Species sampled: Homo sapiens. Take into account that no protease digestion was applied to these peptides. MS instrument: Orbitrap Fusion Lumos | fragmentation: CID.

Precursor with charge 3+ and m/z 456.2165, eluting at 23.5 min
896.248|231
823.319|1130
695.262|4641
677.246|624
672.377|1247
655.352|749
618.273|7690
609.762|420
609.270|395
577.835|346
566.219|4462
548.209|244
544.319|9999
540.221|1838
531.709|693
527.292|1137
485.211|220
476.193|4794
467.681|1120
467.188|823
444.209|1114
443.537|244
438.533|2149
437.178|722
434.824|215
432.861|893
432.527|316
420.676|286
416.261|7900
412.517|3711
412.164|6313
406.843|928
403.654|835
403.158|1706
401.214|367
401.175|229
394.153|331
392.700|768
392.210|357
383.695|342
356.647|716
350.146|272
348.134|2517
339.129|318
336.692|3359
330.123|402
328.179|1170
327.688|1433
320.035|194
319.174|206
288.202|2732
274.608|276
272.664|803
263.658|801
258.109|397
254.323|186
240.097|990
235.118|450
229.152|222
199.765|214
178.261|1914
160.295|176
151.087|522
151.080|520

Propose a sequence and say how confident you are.
HPDSEEQQQRL, 99%

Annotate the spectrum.
288.202 y2, 416.261 y3, 544.319 y4, 272.664 y4^2+, 672.377 y5, 336.692 y5^2+, 401.214 y6^2+, 235.118 b2, 350.146 b3, 437.178 b4, 566.219 b5, 695.262 b6, 348.134 b6^2+, 823.319 b7, 412.164 b7^2+, 476.193 b8^2+, 540.221 b9^2+, 618.273 b10^2+, 527.292 y4-17, 655.352 y5-17, 328.179 y5-17^2+, 392.210 y6-18^2+, 392.700 y6-17^2+, 548.209 b5-18, 274.608 b5-18^2+, 677.246 b6-18, 339.129 b6-18^2+, 403.158 b7-18^2+, 403.654 b7-17^2+, 467.188 b8-18^2+, 467.681 b8-17^2+, 531.709 b9-17^2+, 609.270 b10-18^2+, 609.762 b10-17^2+, 240.097 EQ-18 internal, 258.109 EQ internal

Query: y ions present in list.
y2, y3, y4, y5 and y6.